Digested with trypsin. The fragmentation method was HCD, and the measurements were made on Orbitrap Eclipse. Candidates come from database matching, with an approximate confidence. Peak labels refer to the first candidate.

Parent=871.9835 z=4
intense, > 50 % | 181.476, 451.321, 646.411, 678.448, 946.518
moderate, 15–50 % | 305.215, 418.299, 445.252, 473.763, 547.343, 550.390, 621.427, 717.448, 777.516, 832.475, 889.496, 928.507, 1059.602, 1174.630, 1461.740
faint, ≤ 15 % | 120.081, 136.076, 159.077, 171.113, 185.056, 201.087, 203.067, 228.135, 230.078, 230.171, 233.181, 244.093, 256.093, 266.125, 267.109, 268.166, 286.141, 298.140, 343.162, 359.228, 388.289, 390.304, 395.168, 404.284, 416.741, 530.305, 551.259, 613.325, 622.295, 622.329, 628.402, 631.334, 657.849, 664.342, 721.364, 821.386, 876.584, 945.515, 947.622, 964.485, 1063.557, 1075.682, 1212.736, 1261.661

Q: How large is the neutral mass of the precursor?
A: Result 3483.905 Da; calc: (m/z − 1.00728) × 4.

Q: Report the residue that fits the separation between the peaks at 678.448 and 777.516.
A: Gap: 99.068 | Match: valine (V) | Residue mass: 99.068

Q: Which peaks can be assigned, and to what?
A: 451.32 is y1, 946.52 is b7, 678.45 is y4, 646.41 is b3, 547.34 is b2, 832.48 is b5, 550.39 is y2, 717.45 is b4, 777.52 is y5, 418.30 is b1, 1174.63 is b9, 1059.60 is b8, 889.50 is b6, 1461.74 is b12, 621.43 is y3, 305.22 is whole tag, 928.51 is b7-H2O, 876.58 is y6, 395.17 is internal EHQ, 266.13 is internal HQ, 267.11 is internal EH, 230.08 is internal DGG, 228.14 is internal GGL, 947.62 is y7, 201.09 is internal AE, 1261.66 is b10, 171.11 is internal VA, 343.16 is internal VADG, 628.40 is b3-H2O, 244.09 is internal ADG, 286.14 is internal VAD, 1075.68 is y8, 1212.74 is y9, 390.30 is a1, 159.08 is internal SA, 185.06 is internal DS-H2O, 203.07 is internal DS

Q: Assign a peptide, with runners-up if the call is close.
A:
  [TMTpro]-LEVADGGLDSAELATQLGVEHQAVVGAVK[TMTpro]	99%